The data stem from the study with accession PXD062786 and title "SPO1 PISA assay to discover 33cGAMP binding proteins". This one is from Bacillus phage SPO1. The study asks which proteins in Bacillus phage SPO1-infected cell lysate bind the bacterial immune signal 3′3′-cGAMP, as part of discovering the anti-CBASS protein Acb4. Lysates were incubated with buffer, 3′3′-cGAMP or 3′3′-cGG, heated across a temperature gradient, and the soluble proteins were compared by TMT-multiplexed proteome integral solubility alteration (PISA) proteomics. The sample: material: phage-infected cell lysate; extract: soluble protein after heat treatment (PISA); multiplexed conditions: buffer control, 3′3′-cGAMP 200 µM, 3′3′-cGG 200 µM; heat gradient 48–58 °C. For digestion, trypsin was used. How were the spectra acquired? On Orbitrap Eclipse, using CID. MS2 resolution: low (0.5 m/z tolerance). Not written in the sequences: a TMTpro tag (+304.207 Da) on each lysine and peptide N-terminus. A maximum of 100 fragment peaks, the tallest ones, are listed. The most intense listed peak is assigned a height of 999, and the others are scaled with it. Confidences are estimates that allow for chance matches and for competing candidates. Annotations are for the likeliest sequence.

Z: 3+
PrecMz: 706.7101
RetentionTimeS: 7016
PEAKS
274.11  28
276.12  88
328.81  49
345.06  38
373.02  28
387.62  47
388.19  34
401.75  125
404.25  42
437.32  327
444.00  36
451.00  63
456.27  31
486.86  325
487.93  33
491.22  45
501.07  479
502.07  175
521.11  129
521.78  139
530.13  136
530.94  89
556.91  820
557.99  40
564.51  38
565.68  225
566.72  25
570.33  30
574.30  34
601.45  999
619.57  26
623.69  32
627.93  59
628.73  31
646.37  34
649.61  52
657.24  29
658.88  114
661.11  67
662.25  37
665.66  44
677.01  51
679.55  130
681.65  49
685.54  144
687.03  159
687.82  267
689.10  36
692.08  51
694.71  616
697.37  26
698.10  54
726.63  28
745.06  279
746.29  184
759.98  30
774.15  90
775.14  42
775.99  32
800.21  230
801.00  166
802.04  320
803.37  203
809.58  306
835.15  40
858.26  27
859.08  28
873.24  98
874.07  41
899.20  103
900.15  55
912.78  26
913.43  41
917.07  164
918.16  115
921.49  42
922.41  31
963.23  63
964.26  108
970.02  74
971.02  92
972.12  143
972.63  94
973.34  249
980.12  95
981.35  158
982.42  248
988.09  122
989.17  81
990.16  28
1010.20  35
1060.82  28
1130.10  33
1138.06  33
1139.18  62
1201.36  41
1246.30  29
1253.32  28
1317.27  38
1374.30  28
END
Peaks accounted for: y(2) = 276.12, y(7)++ = 401.75, b(6)++ = 437.32, b(7)++ = 486.86, y(4) = 501.07, y(4) iso1 = 502.07, b(9)-H2O++ = 556.91, b(9)++ = 565.68, b(10)++ = 601.45, b(11)++ = 658.88, b(4) = 661.11, b(4) iso1 = 662.25, b(12)++ = 687.03, y(6) = 745.06, b(5) = 774.15, b(5) iso1 = 775.14, b(14)-H2O++ = 800.21, y(7) = 802.04, b(14)++ = 809.58, b(6) = 873.24, b(6) iso1 = 874.07, y(8)-H2O = 899.20, y(8) = 917.07, y(8) iso1 = 918.16, b(17)++ or b(7) = 972.12, y(9) = 988.09, y(9) iso1 = 989.17, b(10) = 1201.36
Ranking:
1. DGAILVVSAADGPM[Oxidation]PQTR (very strong)
Mods: oxidation on M14
Formula: C84[13C]7H153N23[15N]2O30S
Calculated monoisotopic mass: 2117.1111 Da
Bonds covered: 10 of 17
Peptide ends: one end was not made by the enzyme